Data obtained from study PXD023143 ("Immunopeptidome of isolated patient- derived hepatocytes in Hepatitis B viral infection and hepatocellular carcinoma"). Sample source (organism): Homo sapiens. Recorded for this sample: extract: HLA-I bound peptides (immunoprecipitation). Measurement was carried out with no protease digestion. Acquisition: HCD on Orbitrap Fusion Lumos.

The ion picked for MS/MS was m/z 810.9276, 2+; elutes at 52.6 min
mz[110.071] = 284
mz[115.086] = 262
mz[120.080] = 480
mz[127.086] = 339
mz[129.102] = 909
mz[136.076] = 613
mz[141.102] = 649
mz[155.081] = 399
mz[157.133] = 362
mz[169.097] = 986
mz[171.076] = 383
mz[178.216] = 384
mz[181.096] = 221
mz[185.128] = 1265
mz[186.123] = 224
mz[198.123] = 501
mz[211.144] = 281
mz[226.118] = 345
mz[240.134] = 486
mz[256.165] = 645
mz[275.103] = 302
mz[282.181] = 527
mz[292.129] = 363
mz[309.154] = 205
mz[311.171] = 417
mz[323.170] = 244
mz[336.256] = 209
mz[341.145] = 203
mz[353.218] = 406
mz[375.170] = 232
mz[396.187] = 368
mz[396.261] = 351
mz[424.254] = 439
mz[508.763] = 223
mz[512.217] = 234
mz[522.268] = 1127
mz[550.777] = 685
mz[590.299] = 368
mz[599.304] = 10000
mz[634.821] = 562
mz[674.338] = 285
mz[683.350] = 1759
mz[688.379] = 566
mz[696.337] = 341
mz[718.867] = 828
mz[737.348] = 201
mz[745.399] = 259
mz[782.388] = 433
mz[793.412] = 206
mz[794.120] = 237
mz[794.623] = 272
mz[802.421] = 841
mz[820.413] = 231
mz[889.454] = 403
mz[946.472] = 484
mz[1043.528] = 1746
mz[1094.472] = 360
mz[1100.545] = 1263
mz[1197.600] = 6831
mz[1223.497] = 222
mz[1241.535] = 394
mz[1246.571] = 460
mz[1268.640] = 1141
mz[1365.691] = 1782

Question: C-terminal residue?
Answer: Y, that is, tyrosine.

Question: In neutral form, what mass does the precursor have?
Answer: Evaluating 2 × (m/z − 1.00728) gives 1619.841 Da.

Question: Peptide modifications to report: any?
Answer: None.

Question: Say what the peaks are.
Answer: 688.379: y6 | 745.399: y7 | 802.421: y8 | 889.454: y9 | 946.472: y10 | 1043.528: y11 | 522.268: y11(2+) | 1100.545: y12 | 550.777: y12(2+) | 1197.600: y13 | 599.304: y13(2+) | 1268.640: y14 | 634.821: y14(2+) | 1365.691: y15 | 683.350: y15(2+) | 718.867: y16(2+) | 185.128: b2 | 256.165: b3 | 353.218: b4 | 424.254: b5 | 590.299: y13-H2O(2+) | 674.338: y15-H2O(2+) | 157.133: a2 | 396.261: a5 | 127.086: int PG-CO | 141.102: int AP-CO | 155.081: int PG | 169.097: int AP | 226.118: int APG | 240.134: int AAP | 309.154: int PGPG | 311.171: int AAPA | 323.170: int PAPG | 396.187: int PGPGS | 136.076: immonium Y

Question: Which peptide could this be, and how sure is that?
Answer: LAAPAPGPGSGGPGPRVY (secure, 99%)

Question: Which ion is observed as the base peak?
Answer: Ion: y13(2+). m/z: 599.304. Corresponds to the last 13 residues (PGPGSGGPGPRVY), charge 2+.

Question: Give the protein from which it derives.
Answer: Protein phosphatase 1 regulatory subunit 14B (PPP1R14B, Q96C90), residues 12 to 29.

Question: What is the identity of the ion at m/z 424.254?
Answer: Ion b5 is the peak at m/z 424.254: the first 5 residues (LAAPA), charge 1+.

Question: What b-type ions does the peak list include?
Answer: b2, b3, b4 and b5.